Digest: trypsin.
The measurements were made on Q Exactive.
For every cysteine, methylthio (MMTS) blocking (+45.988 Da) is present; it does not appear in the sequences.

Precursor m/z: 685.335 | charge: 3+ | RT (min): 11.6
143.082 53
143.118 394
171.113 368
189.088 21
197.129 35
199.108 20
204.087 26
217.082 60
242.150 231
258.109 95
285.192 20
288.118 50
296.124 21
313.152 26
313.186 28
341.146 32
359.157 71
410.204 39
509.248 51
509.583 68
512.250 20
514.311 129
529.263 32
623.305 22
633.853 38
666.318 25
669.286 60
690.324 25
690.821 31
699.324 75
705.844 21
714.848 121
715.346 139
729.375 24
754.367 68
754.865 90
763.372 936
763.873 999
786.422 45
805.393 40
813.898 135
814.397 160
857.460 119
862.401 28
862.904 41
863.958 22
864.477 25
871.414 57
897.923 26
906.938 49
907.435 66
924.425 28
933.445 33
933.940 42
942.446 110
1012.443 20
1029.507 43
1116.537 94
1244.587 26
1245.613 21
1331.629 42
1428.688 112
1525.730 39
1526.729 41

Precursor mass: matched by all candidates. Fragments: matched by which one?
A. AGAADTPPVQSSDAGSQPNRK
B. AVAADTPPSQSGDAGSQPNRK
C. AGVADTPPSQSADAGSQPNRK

Best fit: B
Matching the b and y ions to the spectrum gives 3 for A, 20 for B and 4 for C.

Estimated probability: 99%
Assignments: 514.31 = y4, 786.42 = y7, 857.46 = y8, 1029.51 = y10, 1116.54 = y11, 1244.59 = y12, 1331.63 = y13, 666.32 = y13(2+), 1428.69 = y14, 714.85 = y14(2+), 1525.73 = y15, 763.37 = y15(2+), 813.90 = y16(2+), 871.41 = y17(2+), 906.94 = y18(2+), 942.45 = y19(2+), 171.11 = b2, 242.15 = b3, 313.19 = b4, 529.26 = b6, 705.84 = y14-H2O(2+), 754.37 = y15-H2O(2+), 754.87 = y15-NH3(2+), 805.39 = y16-NH3(2+), 862.40 = y17-H2O(2+), 862.90 = y17-NH3(2+), 897.92 = y18-H2O(2+), 933.45 = y19-H2O(2+), 933.94 = y19-NH3(2+), 410.20 = b5-H2O, 143.12 = a2, 285.19 = a4, 143.08 = internal-AA, 189.09 = internal-DT-CO, 199.11 = internal-TP, 217.08 = internal-DT, 258.11 = internal-AAD, 288.12 = internal-ADT, 313.15 = internal-PSQ, 359.16 = internal-AADT, 715.35 = y14(2+) isotope, 763.87 = y15(2+) isotope, 814.40 = y16(2+) isotope, 907.44 = y18(2+) isotope, 1526.73 = y15 isotope